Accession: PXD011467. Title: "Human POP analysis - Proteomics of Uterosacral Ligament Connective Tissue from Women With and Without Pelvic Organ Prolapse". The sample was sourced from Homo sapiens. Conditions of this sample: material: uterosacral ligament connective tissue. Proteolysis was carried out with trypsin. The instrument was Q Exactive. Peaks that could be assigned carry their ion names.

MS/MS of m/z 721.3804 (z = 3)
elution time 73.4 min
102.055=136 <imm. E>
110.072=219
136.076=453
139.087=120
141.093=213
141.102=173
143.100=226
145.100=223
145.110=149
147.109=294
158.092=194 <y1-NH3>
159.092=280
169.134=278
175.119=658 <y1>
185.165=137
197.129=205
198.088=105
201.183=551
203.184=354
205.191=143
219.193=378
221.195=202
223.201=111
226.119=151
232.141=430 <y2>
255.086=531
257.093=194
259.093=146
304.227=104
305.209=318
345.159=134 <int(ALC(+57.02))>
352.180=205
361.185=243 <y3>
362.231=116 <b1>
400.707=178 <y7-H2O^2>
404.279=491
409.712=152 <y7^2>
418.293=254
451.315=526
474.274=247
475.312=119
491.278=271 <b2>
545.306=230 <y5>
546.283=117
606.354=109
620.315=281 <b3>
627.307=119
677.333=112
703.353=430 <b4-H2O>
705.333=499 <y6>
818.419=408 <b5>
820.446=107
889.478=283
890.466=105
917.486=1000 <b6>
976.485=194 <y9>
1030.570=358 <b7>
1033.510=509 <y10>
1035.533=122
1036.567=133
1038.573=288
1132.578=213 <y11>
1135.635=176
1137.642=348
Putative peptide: (+304.21)-GEETPVIVGSALC(+57.02)ALEGR
How sure: near certain
Mods: an iTRAQ 8-plex tag on the N-terminus and carbamidomethylation on C13
Intensity explained: 40%
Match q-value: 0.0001
Taxon: Homo sapiens
Measured neutral mass: 2161.119 Da
Order taken from the database: T4-P5, S10-A11, A14-L15